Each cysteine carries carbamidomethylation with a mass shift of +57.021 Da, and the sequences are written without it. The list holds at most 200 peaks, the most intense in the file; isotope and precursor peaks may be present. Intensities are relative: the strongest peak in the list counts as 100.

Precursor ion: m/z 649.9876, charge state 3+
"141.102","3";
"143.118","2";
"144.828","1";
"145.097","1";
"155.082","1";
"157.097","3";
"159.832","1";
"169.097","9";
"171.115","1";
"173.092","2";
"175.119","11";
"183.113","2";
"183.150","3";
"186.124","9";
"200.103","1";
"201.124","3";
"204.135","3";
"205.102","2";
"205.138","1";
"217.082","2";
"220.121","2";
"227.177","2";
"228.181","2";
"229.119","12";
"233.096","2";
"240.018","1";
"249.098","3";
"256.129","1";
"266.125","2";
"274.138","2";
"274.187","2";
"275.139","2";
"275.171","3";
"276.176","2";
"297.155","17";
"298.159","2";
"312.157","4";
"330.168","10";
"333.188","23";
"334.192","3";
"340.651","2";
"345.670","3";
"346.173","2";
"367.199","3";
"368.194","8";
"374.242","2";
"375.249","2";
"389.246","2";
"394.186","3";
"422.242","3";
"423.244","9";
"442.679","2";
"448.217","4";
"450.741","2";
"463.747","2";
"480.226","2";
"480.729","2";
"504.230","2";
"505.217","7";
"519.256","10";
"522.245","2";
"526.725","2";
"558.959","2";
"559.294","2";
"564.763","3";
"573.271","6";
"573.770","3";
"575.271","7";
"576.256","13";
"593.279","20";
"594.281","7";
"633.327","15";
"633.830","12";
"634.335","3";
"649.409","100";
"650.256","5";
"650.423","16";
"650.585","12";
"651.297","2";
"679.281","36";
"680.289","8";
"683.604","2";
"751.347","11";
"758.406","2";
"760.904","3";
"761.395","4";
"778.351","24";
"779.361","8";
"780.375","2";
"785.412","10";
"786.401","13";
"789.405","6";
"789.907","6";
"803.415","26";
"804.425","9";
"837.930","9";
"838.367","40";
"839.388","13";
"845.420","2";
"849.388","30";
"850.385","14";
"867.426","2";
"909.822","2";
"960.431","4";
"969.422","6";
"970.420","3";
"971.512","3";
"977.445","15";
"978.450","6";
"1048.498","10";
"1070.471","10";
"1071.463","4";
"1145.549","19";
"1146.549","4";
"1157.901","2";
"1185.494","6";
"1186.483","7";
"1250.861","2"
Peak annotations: 175.119 (y1 +R) | 333.188 (y3 +GT) | 448.217 (y4 +D) | 519.256 (y5 +A) | 679.281 (y6 +C) | 778.351 (y7 +V) | 849.388 (y8 +A) | 977.445 (y9 +Q) | 1048.498 (y10 +A) | 1145.549 (y11 +P) | 573.271 (y11^2+) | 266.125 (b2 +QH) | 394.186 (b3 +Q) | 522.245 (b4 +Q) | 593.279 (b5 +A) | 345.670 (b6^2+ +P) | 803.415 (b7 +L) | 450.741 (b8^2+ +P) | 971.512 (b9 +A) | 960.431 (y9-NH3) | 480.226 (y9-H2O^2+) | 564.763 (y11-NH3^2+) | 249.098 (b2-NH3) | 504.230 (b4-H2O) | 505.217 (b4-NH3) | 575.271 (b5-H2O) | 576.256 (b5-NH3) | 785.412 (b7-H2O) | 786.401 (b7-NH3) | 141.102 (int. AP-CO) | 169.097 (int. AP) | 200.103 (int. QA) | 297.155 (int. QAP) | 368.194 (int. PAQA) | 298.159 (int. QAP isotope) | 334.192 (y3 isotope) | 346.173 (b6^2+ isotope) | 480.729 (y9-H2O^2+ isotope) | 573.770 (y11^2+ isotope) | 594.281 (b5 isotope) | 680.289 (y6 isotope) | 779.361 (y7 isotope) | 804.425 (b7 isotope) | 850.385 (y8 isotope) | 978.450 (y9 isotope) | 1146.549 (y11 isotope)
Peptide: QHQQAPLPAQAVCADGTR - 99%
PTMs: only the fixed ones
Precursor mass error: +1.5 ppm
Explained intensity: 50%
Backbone bonds with an ion: 15 of 17
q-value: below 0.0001
Source protein: Piezo-type mechanosensitive ion channel component 1 (Piezo1, E2JF22)
Taxon: Mus musculus
Neutral mass: 1946.941 Da

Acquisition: The sample is from Mus musculus. Conditions of this sample: strain: LLCsr; tumor type: lung cancer; extract: membrane-enriched fraction. For digestion, trypsin was used. Instrument and fragmentation method: Q Exactive, HCD.